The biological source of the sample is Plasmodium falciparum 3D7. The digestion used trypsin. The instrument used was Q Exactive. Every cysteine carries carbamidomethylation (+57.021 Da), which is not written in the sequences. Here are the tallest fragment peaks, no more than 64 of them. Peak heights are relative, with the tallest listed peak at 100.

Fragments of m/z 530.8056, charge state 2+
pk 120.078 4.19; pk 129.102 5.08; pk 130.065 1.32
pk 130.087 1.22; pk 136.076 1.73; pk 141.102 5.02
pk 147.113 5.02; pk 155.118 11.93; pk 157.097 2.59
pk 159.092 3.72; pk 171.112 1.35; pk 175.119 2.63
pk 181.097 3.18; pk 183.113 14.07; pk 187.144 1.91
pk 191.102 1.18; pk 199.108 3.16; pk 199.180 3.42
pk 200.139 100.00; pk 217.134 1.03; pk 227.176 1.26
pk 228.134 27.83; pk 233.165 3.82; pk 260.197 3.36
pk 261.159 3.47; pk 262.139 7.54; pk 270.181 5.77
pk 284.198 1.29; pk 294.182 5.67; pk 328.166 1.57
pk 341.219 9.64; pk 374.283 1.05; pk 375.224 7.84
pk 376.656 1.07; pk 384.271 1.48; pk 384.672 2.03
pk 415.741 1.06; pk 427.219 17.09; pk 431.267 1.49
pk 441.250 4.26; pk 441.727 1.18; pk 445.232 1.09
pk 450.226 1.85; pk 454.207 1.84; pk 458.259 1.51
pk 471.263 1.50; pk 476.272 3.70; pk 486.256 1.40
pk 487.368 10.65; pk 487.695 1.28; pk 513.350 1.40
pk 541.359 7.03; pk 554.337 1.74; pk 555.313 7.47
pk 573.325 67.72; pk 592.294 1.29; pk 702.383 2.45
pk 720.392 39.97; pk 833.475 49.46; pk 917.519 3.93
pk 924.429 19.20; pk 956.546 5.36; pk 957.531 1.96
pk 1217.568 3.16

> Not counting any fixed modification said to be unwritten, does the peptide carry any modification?
Negative.

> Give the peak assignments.
147.113 -> y1 +K, 262.139 -> y2 +D, 375.224 -> y3 +I, 476.272 -> y4 +T, 573.325 -> y5 +P, 720.392 -> y6 +F, 833.475 -> y7 +I, 228.134 -> b2 +NI, 341.219 -> b3 +I, 129.102 -> y1-H2O, 130.087 -> y1-NH3, 458.259 -> y4-H2O, 555.313 -> y5-H2O, 702.383 -> y6-H2O, 471.263 -> b4-NH3, 200.139 -> a2, 171.112 -> int(PT-CO), 181.097 -> int(PT-H2O), 199.108 -> int(PT), 199.180 -> int(II-CO), 227.176 -> int(II), 233.165 -> int(IF-CO), 261.159 -> int(IF), 427.219 -> int(PTID), 120.078 -> immonium F

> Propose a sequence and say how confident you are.
NIIFPTIDK - secure, 99%

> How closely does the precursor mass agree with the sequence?
A theoretical m/z of 530.8055 puts the error at +0.2 ppm.